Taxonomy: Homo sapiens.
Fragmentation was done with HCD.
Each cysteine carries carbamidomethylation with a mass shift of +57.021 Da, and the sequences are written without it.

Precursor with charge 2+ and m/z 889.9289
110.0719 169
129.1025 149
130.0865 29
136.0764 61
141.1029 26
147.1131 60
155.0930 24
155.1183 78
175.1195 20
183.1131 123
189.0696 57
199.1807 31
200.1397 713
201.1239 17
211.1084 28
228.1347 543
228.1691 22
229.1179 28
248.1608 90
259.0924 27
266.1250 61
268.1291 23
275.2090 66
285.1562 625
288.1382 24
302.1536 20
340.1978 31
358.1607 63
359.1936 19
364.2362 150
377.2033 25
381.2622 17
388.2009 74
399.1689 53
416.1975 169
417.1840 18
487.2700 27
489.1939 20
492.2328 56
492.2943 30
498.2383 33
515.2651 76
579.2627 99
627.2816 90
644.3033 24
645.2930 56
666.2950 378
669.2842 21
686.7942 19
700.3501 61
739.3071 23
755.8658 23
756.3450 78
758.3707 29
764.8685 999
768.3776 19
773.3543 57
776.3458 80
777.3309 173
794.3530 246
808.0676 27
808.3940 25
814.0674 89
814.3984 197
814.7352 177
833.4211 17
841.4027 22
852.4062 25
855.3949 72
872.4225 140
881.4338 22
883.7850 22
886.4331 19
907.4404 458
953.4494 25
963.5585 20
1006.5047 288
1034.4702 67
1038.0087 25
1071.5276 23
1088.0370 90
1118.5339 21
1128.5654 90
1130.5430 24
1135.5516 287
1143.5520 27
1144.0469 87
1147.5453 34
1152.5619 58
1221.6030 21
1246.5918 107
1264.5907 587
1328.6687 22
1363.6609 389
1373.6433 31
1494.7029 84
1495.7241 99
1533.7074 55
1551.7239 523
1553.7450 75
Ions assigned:
147.1131 y1 +K
248.1608 y2 +T
377.2033 y3 +E
492.2328 y4 +D
579.2627 y5 +S
666.2950 y6 +S
794.3530 y7 +Q
907.4404 y8 +L
1006.5047 y9 +V
1135.5516 y10 +E
1264.5907 y11 +E
1363.6609 y12 +V
1494.7029 y13 +M
1551.7239 y14 +G
228.1347 b2 +NI
285.1562 b3 +G
416.1975 b4 +M
515.2651 b5 +V
644.3033 b6 +E
773.3543 b7 +E
872.4225 b8 +V
129.1025 y1-H2O
130.0865 y1-NH3
359.1936 y3-H2O
776.3458 y7-H2O
777.3309 y7-NH3
1246.5918 y11-H2O
1533.7074 y14-H2O
211.1084 b2-NH3
268.1291 b3-NH3
399.1689 b4-NH3
498.2383 b5-NH3
627.2816 b6-NH3
855.3949 b8-NH3
200.1397 a2
388.2009 a4
487.2700 a5
189.0696 internal GM
201.1239 internal VE-CO
229.1179 internal VE
259.0924 internal EE
288.1382 internal GMV
302.1536 internal IGM
358.1607 internal VEE
417.1840 internal GMVE
Leading candidate: NIGMVEEVLQSSDETK (near certain, 99%)
Monoisotopic mass: 1777.8404 Da
Intensity explained: 66%
Protein's organism: Homo sapiens
Observed mass: 1777.843 Da
Residues the ladder does not order: N1-I2